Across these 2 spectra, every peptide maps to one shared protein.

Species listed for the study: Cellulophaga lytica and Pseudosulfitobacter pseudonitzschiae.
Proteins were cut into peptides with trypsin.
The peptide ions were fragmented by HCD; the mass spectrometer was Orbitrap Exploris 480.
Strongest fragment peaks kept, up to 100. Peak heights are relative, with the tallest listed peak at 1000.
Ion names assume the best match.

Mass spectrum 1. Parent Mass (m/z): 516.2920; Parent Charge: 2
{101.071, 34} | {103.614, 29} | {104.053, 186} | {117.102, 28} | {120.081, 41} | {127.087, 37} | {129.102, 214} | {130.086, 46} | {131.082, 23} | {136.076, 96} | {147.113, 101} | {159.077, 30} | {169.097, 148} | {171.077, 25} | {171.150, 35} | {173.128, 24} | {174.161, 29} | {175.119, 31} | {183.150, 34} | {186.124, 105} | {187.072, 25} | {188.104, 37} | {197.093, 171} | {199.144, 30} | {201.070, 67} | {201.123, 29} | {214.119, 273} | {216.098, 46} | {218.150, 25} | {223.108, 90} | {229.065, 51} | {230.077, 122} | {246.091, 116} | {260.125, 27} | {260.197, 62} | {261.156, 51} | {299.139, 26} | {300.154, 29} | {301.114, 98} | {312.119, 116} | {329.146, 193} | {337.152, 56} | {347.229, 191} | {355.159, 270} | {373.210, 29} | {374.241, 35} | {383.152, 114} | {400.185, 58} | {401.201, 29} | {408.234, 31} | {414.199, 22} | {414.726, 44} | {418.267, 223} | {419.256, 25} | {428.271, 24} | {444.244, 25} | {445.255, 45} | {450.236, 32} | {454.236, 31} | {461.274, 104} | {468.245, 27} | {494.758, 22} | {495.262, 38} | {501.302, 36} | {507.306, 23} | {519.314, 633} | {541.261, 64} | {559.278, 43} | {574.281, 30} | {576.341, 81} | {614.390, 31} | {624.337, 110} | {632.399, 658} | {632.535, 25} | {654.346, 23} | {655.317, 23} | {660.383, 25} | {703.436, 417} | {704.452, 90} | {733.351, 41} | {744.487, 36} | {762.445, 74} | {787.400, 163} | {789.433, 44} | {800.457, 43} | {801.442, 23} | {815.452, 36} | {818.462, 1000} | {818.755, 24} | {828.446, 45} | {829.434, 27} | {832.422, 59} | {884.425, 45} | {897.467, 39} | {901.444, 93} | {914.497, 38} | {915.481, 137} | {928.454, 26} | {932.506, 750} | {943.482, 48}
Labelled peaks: [(147.113, "y1 +K"), (260.197, "y2 +L"), (347.229, "y3 +S"), (418.267, "y4 +A"), (519.314, "y5 +T"), (632.399, "y6 +L"), (703.436, "y7 +A"), (818.462, "y8 +D"), (932.506, "y9 +N"), (214.119, "b2 +VN"), (329.146, "b3 +D"), (400.185, "b4 +A"), (129.102, "y1-H2O"), (130.086, "y1-NH3"), (501.302, "y5-H2O"), (614.390, "y6-H2O"), (800.457, "y8-H2O"), (801.442, "y8-NH3"), (914.497, "y9-H2O"), (915.481, "y9-NH3"), (197.093, "b2-NH3"), (312.119, "b3-NH3"), (495.262, "b5-H2O"), (186.124, "a2"), (131.082, "internal AS-CO"), (159.077, "internal AS"), (173.128, "internal SL-CO"), (187.072, "internal DA"), (201.123, "internal SL"), (230.077, "internal ND"), (260.125, "internal TAS"), (300.154, "internal DAL"), (301.114, "internal NDA"), (373.210, "internal LTAS"), (401.201, "internal DALT"), (414.199, "internal NDAL")]
Assignment: VNDALTASLK, confident, 99%

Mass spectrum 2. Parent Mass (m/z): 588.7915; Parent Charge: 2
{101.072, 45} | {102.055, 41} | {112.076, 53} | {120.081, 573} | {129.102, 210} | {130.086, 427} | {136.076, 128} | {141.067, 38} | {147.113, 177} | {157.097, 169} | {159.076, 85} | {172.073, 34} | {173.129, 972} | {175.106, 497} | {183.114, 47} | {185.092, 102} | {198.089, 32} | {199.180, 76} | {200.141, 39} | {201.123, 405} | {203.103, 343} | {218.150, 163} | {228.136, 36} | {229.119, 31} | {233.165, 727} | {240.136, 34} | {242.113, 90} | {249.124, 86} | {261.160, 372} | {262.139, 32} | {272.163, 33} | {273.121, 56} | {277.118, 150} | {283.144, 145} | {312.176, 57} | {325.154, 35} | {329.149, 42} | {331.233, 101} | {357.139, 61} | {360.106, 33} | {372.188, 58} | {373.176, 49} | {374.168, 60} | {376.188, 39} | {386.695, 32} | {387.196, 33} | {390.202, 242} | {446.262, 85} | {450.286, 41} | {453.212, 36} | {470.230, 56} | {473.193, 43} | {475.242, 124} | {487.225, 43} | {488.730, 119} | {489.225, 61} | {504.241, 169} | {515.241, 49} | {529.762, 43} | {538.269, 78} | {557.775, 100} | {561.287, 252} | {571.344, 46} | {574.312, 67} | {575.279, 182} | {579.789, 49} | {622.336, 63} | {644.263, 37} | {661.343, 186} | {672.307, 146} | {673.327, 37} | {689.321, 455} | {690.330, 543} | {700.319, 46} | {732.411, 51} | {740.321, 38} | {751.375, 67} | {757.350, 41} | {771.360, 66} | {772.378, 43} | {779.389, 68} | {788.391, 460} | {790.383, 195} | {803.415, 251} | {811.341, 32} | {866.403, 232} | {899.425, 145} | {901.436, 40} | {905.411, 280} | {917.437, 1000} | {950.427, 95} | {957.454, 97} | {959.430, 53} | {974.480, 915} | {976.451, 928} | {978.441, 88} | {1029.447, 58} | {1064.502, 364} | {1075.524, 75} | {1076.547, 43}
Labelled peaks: [(147.113, "y1 +K"), (218.150, "y2 +A"), (331.233, "y3 +I"), (446.262, "y4 +D"), (561.287, "y5 +D"), (690.330, "y6 +E"), (803.415, "y7 +L"), (974.480, "y9 +GN"), (1075.524, "y10 +T"), (538.269, "y10²⁺"), (203.103, "b2 +TT"), (374.168, "b4 +GN"), (959.430, "b9"), (129.102, "y1-H2O"), (130.086, "y1-NH3"), (200.141, "y2-H2O"), (201.123, "y2-NH3"), (957.454, "y9-NH3"), (185.092, "b2-H2O"), (242.113, "b3-H2O"), (357.139, "b4-NH3"), (470.230, "b5-NH3"), (175.106, "a2"), (579.789, "precursor-H2O²⁺"), (273.121, "internal TGN"), (360.106, "internal EDD"), (102.055, "imm(E)")]
Assignment: TTGNLEDDIAK, confident, 99%

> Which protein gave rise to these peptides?
3-hydroxyacyl-CoA dehydrogenase NAD-binding protein (Celly_2545, F0RIL8, Cellulophaga lytica).

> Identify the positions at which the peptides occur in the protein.
VNDALTASLK (62-71), TTGNLEDDIAK (87-97).

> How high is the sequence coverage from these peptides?
Residues covered: 21; residues in the protein: 801; coverage: 3%.